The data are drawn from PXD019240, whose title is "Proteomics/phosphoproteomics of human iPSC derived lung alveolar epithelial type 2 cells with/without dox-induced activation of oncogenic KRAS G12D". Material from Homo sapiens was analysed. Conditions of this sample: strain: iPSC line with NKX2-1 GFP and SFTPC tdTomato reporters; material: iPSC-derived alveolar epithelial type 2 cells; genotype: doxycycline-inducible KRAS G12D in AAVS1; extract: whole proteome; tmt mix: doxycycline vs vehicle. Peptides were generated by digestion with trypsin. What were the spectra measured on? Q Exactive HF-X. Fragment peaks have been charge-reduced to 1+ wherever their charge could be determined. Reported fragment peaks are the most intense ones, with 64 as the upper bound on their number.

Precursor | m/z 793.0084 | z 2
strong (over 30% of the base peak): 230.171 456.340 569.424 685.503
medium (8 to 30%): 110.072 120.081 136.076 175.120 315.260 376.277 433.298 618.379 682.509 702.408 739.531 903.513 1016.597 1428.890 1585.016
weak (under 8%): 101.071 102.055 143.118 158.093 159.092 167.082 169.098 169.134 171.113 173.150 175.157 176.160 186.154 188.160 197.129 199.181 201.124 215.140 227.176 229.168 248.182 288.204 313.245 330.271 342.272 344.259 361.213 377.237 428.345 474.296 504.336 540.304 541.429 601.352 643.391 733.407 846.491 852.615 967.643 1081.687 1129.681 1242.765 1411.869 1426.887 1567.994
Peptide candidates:
* [+229.1629]-ILLLGLDNAGK[+229.1629]	moderate, 80%
* [+229.1629]-ILILGLDNAGK[+229.1629]	very weak, 15%
I/L variants: identical fragment masses.
Matched peaks, assuming the first: 376.277 (y1+), 433.298 (y2+), 504.336 (y3+), 618.379 (y4+), 733.407 (y5+), 846.491 (y6+), 903.513 (y7+), 1016.597 (y8+), 1129.681 (y9+), 1242.765 (y10+), 456.340 (b2+), 569.424 (b3+), 682.509 (b4+), 739.531 (b5+), 852.615 (b6+), 967.643 (b7+), 1081.687 (b8+), 601.352 (y4-NH3+), 315.260 (a1+), 428.345 (a2+), 541.429 (a3+), 1585.016 (precursor+), 143.118 (int(LG-CO)), 171.113 (int(LG)), 199.181 (int(LL-CO)), 227.176 (int(LL)), 230.171 (cleaved tag)